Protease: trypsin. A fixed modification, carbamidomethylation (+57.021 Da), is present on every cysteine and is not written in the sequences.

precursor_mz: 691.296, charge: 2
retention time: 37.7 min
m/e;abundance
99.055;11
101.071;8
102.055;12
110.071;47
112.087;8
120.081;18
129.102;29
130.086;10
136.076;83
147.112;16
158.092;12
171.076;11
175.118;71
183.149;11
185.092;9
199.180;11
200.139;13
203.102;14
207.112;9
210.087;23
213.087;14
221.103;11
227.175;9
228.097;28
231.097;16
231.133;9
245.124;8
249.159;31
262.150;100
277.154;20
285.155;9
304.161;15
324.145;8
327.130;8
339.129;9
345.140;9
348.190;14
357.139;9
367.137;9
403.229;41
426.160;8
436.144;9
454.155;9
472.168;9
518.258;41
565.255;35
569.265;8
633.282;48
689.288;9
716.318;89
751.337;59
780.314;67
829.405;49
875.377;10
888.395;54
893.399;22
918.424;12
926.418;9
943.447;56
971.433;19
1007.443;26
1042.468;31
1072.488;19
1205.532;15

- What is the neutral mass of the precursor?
  Evaluating 2 × (m/z − 1.00728) gives 1380.577 Da.

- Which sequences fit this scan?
  - GSTENIM(ox)DDVER (confidence 99%)

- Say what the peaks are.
  175.118 y1 +R, 304.161 y2 +E, 403.229 y3 +V, 518.258 y4 +D, 633.282 y5 +D, 780.314 y6 +M(ox), 893.399 y7 +I, 1007.443 y8 +N, 158.092 y1-NH3, 716.318 y6-CH4SO, 829.405 y7-CH4SO, 943.447 y8-CH4SO, 1072.488 y9-CH4SO, 228.097 b3-H2O, 357.139 b4-H2O, 472.168 b5-NH3, 327.130 int. TEN-H2O, 345.140 int. TEN, 102.055 E immonium, 112.087 R-NH3 immonium
Probably mixed in: IYAM(ox)HWSTDSR, 2+, precursor 691.81. Ions: 262.150 y2, 277.154 b2, 348.190 b3, 565.255 y5, 751.337 y6, 888.395 y7